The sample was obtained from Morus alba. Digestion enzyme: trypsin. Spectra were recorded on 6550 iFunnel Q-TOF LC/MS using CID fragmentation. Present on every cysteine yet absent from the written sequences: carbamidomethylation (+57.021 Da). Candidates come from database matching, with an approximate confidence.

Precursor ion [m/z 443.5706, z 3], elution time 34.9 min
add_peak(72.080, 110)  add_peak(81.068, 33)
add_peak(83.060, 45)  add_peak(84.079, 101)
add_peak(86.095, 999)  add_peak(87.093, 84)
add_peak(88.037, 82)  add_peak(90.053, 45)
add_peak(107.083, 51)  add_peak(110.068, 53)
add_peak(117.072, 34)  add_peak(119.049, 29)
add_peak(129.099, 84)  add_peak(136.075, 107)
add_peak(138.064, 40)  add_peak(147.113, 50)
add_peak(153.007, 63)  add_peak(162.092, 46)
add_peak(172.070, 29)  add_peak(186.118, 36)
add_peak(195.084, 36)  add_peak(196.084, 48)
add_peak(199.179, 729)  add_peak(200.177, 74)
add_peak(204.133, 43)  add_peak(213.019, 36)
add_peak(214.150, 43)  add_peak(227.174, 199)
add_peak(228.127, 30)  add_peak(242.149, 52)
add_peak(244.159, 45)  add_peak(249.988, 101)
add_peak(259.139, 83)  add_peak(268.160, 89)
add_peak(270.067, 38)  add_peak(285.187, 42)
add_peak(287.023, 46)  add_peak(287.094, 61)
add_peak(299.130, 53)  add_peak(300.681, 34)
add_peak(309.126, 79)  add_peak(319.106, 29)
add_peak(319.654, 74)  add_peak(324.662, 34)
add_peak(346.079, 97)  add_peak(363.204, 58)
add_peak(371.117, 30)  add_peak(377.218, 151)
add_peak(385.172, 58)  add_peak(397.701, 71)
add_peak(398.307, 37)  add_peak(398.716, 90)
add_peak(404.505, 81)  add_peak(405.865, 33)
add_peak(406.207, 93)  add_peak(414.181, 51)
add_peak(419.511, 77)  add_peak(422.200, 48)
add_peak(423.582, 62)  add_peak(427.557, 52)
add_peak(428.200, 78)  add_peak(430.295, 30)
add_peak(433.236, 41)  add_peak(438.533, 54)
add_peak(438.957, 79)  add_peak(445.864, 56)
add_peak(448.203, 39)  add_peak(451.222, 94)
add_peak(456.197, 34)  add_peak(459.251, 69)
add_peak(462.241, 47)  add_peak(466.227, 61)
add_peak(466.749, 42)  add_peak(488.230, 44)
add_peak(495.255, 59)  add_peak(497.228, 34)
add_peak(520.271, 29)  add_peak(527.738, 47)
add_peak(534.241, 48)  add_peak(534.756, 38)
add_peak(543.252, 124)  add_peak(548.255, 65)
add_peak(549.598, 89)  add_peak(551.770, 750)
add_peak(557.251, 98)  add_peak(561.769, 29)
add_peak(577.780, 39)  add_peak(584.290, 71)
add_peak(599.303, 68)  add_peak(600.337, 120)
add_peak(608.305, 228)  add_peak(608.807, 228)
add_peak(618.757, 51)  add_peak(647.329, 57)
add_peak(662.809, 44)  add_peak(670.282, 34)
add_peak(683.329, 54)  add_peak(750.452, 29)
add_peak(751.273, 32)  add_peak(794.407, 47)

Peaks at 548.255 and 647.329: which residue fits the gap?
Between the peaks lies a gap of 99.074, matching valine (V), for which the residue mass is 99.068.

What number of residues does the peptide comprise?
It has 13 residues.

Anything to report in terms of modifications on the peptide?
No, none to report.

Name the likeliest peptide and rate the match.
LINGHFVDAASGK - 0.99

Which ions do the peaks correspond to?
imm. V at 72.08, imm. K-NH3 at 84.08, imm. L/I at 86.10, imm. D at 88.04, imm. H at 110.07, y1 at 147.11, int. NG at 172.07, a2 at 199.18, y2 at 204.13, b2 at 227.17, int. NGH at 309.13, y8++ at 397.70, y5 at 433.24, int. NGHF at 456.20, y9++ at 466.23, y11-NH3++ at 543.25, y6 at 548.26, y11++ at 551.77, y12-H2O++ at 599.30, y12++ at 608.31, y12++ iso1 at 608.81, y7 at 647.33, y8 at 794.41

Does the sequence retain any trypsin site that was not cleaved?
Missed cleavages: none.

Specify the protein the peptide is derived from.
aldehyde dehydrogenase (NAD(+)) (L484_014994, W9RMT5, Morus notabilis), residues 69 to 81.